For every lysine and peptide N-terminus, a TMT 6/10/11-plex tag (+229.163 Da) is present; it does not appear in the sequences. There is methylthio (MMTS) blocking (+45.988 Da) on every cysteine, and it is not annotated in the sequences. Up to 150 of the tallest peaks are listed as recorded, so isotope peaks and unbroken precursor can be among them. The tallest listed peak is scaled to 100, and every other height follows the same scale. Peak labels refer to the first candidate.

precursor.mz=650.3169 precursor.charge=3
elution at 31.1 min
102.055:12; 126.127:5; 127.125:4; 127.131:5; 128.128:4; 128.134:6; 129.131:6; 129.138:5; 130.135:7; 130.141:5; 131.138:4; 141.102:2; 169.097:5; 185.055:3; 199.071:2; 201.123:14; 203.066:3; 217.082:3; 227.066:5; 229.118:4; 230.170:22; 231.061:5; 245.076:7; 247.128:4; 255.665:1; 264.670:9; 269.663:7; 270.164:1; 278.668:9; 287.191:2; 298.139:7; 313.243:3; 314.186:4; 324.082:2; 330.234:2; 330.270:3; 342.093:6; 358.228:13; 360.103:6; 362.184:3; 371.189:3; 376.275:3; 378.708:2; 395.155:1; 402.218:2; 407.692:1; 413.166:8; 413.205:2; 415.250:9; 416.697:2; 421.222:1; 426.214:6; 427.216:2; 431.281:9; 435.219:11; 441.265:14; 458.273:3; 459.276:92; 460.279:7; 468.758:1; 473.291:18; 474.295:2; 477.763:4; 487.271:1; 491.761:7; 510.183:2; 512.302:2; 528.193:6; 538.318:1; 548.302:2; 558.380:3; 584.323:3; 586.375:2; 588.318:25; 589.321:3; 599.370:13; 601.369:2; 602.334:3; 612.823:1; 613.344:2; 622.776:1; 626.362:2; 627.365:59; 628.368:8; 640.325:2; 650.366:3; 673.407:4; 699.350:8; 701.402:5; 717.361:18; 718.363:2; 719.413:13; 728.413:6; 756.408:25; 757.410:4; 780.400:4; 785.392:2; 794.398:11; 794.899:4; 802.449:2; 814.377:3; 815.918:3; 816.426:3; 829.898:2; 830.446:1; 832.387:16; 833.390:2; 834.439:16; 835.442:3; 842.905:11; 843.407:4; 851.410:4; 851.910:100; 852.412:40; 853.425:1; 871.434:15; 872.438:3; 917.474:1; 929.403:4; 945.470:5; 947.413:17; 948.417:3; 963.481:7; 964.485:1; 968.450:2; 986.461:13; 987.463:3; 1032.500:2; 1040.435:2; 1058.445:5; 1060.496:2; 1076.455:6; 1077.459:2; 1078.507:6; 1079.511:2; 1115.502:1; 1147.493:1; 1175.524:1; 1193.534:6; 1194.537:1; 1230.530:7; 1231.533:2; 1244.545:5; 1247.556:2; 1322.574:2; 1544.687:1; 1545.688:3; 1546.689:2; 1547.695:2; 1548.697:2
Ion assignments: 851.910 [b12²⁺]; 459.276 [b3]; 627.365 [b5]; 852.412 [b12²⁺+i]; 588.318 [int(DKD)]; 756.408 [b6]; 230.170 [whole tag]; 473.291 [int(DK)]; 717.361 [int(DEDK)]; 834.439 [y5]; 871.434 [b7]; 441.265 [b3-H2O]; 599.370 [a5]; 358.228 [b2]; 986.461 [b8]; 719.413 [y4]; 102.055 [imm E]; 842.905 [b12-H2O²⁺]; 794.398 [b11²⁺]; 431.281 [a3]; 628.368 [b5+i]; 413.166 [int(PAED)]; 460.279 [b3+i]; 1230.530 [b10]; 130.135 [tag reporter]; 963.481 [y6]; 298.139 [int(PAE)]; 245.076 [int(ED)]; 1193.534 [y8]; 129.131 [tag reporter]; 528.193 [int(PAEDD)]; 342.093 [int(EDD-H2O)]; 1078.507 [y7]; 128.134 [tag reporter]; 360.103 [int(EDD)]; 728.413 [a6]; 130.141 [tag reporter]; 227.066 [int(ED-H2O)]; 126.127 [tag reporter]; 129.138 [tag reporter]; 945.470 [y6-H2O]; 169.097 [int(PA)]; 127.131 [tag reporter]; 701.402 [y4-H2O]; 231.061 [int(DD)]; 843.407 [b12-H2O²⁺+i]; 794.899 [b11²⁺+i]; 128.128 [tag reporter]; 127.125 [tag reporter]; 229.118 [y2-H2O]; 131.138 [tag reporter]; 247.128 [y2]; 757.410 [b6+i]; 602.334 [int(EDK)]; 872.438 [b7+i]; 217.082 [int(ED-CO)]; 835.442 [y5+i]; 589.321 [int(DKD)+i]; 584.323 [int(EDK-H2O)]; 987.463 [b8+i]; 203.066 [int(DD-CO)]; 968.450 [b8-H2O]; 330.234 [a2]; 287.191 [b1]; 718.363 [int(DEDK)+i]; 1231.533 [b10+i]; 1322.574 [y9]; 141.102 [int(PA-CO)]; 474.295 [int(DK)+i]; 1060.496 [y7-H2O]; 785.392 [b11-H2O²⁺]; 586.375 [int(KDI)]; 1079.511 [y7+i]; 1115.502 [b9]; 1175.524 [y8-H2O]; 964.485 [y6+i]; 1194.537 [y8+i]; 538.318 [b4-H2O]
Suggested sequence: GATPAEDDEDKDID 99%
PTMs: only the fixed ones
Elemental formula: C75[13C]8H131N17[15N]2O34
Explained intensity: 75%
From protein: Elongation factor 1-delta (Eef1d, P57776)
Organism: Mus musculus
Cleavage: one end was not made by the enzyme
Stretches of unproven order: P4-A5, I13-D14

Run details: Sampled organism(s): Mus musculus. Sample conditions: strain: C57BL/6J; material: quadriceps muscle; extract: TiO2 phosphopeptide enrichment (acetyl-lysine flow-through); sex: female; mixed groups: young, aged, aged + Corylin, pooled reference. Cleavage enzyme: trypsin. Mass spectrometer used: Orbitrap Fusion Lumos.